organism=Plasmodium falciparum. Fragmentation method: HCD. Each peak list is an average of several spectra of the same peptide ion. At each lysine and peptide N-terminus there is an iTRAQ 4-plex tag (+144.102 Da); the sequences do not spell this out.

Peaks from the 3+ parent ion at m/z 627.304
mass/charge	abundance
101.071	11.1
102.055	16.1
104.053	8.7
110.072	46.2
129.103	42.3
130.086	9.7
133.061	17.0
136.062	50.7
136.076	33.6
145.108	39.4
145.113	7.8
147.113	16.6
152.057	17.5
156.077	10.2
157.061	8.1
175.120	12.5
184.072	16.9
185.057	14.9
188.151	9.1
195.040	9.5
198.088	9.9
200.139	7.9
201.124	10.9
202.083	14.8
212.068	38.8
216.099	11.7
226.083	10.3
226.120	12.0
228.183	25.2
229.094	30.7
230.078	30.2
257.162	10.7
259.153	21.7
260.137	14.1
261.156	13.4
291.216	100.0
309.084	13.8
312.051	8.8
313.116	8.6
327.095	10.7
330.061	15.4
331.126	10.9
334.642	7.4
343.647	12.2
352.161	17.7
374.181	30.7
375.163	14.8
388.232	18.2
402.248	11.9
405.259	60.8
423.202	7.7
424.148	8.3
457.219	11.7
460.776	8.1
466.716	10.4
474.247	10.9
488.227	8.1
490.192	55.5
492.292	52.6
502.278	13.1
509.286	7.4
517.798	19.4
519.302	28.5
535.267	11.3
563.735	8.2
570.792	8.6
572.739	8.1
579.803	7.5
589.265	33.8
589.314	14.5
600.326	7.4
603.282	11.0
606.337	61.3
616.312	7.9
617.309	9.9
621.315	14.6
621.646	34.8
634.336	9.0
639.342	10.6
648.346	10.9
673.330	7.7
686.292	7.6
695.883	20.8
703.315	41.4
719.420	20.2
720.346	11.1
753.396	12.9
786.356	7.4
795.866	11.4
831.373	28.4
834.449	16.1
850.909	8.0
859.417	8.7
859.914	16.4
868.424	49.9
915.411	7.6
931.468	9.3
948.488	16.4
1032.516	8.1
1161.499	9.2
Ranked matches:
1) NDTNNQTNDLNSNK, 99%
Modified residues: only the fixed ones
Monoisotopic mass: 1878.8911 Da
Intensity explained: 34%
Backbone bonds with an ion: 12 of 13
Assignments: 291.216 is y1, 405.259 is y2, 492.292 is y3, 606.337 is y4, 719.420 is y5, 834.449 is y6, 948.488 is y7, 259.153 is b1, 374.181 is b2, 589.265 is b4, 703.315 is b5, 831.373 is b6, 1161.499 is b9, 388.232 is y2-NH3, 931.468 is y7-NH3, 1032.516 is y8-NH3, 457.219 is b3-H2O, 686.292 is b5-NH3, 313.116 is int DTN-H2O, 331.126 is int DTN, 101.071 is immonium Q, 145.108 is intact tag